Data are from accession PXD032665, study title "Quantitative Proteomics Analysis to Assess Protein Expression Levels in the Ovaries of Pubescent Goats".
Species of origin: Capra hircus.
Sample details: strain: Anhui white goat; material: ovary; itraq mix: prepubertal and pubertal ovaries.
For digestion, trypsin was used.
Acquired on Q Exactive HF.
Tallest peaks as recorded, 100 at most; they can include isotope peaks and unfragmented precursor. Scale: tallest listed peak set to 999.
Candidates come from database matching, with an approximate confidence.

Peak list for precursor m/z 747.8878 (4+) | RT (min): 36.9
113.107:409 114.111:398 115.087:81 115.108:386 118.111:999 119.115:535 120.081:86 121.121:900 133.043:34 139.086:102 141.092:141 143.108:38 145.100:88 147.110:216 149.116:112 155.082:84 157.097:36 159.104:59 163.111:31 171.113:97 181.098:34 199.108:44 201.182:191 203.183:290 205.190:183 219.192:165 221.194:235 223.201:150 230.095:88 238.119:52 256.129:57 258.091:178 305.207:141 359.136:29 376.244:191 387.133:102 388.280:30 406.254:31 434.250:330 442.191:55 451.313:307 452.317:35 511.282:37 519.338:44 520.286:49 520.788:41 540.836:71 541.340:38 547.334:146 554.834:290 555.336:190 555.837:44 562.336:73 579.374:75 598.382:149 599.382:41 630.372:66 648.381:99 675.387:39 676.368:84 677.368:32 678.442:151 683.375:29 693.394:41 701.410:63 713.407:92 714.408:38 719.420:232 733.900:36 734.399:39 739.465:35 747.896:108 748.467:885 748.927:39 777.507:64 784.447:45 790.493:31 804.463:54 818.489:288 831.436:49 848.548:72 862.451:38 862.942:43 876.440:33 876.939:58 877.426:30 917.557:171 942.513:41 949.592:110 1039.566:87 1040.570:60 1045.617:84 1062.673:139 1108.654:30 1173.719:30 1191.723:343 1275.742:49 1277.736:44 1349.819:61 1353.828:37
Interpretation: (itraq8)-AWNK(itraq8)PC(cam)EPC(cam)PTPGTADFK(itraq8) - 0.99
Molecular formula: C112[13C]21H206N33[15N]3O37S2 | Calculated mass: 2987.5402 Da | Precursor mass error: -6.0 ppm | Matched intensity: 48% | Backbone bonds with an ion: 11 of 17 | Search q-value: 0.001 | Observed mass: 2987.522 Da
Annotated peaks: {"451.313": "y1", "598.382": "y2", "713.407": "y3", "784.447": "y4", "942.513": "y6", "1039.566": "y7", "520.286": "y7^2+", "376.244": "b1", "676.368": "b3", "1108.654": "b4", "554.834": "b4^2+", "683.375": "b6^2+", "876.440": "b9^2+", "434.250": "y5-H2O^2+", "511.282": "y7-H2O^2+", "648.381": "a3", "238.119": "internal TPG-H2O", "256.129": "internal TPG", "359.136": "internal C(cam)PT", "387.133": "internal PC(cam)E", "442.191": "internal PGTAD", "133.043": "imm(C(cam))", "113.107": "reporter", "114.111": "reporter", "115.108": "reporter", "118.111": "reporter", "119.115": "reporter", "121.121": "reporter", "452.317": "y1 M+1", "520.788": "y7^2+ M+1", "555.336": "b4^2+ M+1", "555.837": "b4^2+ M+2", "599.382": "y2 M+1", "677.368": "b3 M+1", "714.408": "y3 M+1", "876.939": "b9^2+ M+1", "1040.570": "y7 M+1"}
Apparently also in the isolation window: (itraq8)-ELTAVVQK(itraq8), charge 2, m/z 748.46; its peaks: b2 547.334, y2 579.374, y3 678.442, b4 719.420, y4 777.507, b5 818.489, y5 848.548, b6 917.557, y6 949.592, b7 1045.617, y7 1062.673